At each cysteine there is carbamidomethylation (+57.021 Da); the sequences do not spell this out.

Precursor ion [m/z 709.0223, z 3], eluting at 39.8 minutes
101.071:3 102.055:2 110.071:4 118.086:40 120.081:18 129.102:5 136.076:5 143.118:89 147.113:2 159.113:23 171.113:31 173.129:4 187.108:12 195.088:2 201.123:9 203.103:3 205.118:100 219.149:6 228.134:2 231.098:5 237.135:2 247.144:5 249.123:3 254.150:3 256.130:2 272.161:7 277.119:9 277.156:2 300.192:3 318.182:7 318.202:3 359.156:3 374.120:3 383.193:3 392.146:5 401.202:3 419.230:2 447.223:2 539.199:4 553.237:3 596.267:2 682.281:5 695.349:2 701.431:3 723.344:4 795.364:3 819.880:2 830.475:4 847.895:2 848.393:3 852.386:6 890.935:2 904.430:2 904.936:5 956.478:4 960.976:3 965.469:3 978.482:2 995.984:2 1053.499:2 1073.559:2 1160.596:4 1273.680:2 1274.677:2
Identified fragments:
y1 +V	118.086
y2 +S	205.118
y3 +L	318.202
y6 +RNL	701.431
y7 +E	830.475
y9 +NE	1073.559
y10 +S	1160.596
y11 +L	1273.680
b2 +AV	171.113
b3 +T	272.161
b4 +E	401.202
b7 +QGH	723.344
b8 +E	852.386
b9 +L	965.469
b15++	847.895
b16++ +L	904.430
b17++ +L	960.976
y2-H2O	187.108
y3-H2O	300.192
b3-H2O	254.150
b4-H2O	383.193
b18-NH3++	995.984
a2	143.118
a7	695.349
internal VT-CO	173.129
internal GH	195.088
internal VT	201.123
internal TE-CO	203.103
internal NL	228.134
internal TE	231.098
internal TEQ	359.156
imm Q	101.071
imm E	102.055
imm H	110.071
b15++ iso1	848.393
y11 iso1	1274.677
Candidates, best first:
1. AVTEQGHELSNEERNLLSV | 0.99
Elemental formula: C88H145N27O34
Theoretical neutral mass: 2124.0447 Da
Share of listed intensity explained: 73%
Cleavages seen: 13 of 18
Source protein: 14-3-3 protein beta/alpha (YWHAB, P31946)
Location: 30-48
Neutral mass: 2124.045 Da
Residues whose order the peaks leave open: A1-V2, Q5-H7, N11-E12, R14-N15

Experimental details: The material is from Homo sapiens. For these spectra the fragmentation method was HCD.